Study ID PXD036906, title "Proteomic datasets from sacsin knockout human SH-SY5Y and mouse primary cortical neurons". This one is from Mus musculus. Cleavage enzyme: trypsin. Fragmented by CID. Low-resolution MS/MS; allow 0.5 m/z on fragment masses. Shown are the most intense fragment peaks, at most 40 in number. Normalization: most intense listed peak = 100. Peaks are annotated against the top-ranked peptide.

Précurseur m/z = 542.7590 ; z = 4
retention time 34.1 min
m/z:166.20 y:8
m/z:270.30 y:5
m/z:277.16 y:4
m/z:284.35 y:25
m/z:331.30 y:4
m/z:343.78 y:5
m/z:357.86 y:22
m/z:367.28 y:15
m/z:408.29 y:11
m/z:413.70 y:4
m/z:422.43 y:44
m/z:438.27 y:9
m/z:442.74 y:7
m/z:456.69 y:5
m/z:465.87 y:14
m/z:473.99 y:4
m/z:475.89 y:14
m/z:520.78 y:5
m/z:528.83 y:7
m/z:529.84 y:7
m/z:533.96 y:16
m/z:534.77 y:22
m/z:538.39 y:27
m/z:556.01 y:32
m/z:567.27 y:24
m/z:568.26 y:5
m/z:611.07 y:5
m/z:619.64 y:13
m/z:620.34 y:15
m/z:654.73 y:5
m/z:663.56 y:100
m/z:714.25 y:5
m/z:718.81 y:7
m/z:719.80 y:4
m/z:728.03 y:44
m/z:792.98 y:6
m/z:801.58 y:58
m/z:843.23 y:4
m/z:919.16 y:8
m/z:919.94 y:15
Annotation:
| m/z | ion |
|---|---|
| 331.30 | y2 |
| 166.20 | y2++ |
| 475.89 | y8++ |
| 556.01 | y9++ |
| 619.64 | y10++ |
| 663.56 | y11++ |
| 442.74 | y11+++ |
| 728.03 | y12++ |
| 801.58 | y13++ |
| 534.77 | y13+++ |
| 367.28 | b1 |
| 438.27 | b2 |
| 567.27 | b3 |
| 284.35 | b3++ |
| 714.25 | b4 |
| 357.86 | b4++ |
| 843.23 | b5 |
| 422.43 | b5++ |
| 465.87 | b6++ |
| 718.81 | y12-H2O++ |
| 538.39 | precursor-H2O++++ |
| 568.26 | b3 isotope |
Ranked matches:
1. (tmt)-HAEFESQC(cam)AQYAADRR | 0.99
Mods: a TMT 6/10/11-plex tag on the N-terminus and carbamidomethylation on C8
Chemical formula: C88[13C]4H139N28[15N]O30S
Share of listed intensity explained: 79%
Bonds covered: 9 of 15
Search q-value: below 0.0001
Neutral mass: 2167.007 Da
Stretches of unproven order: A9-D14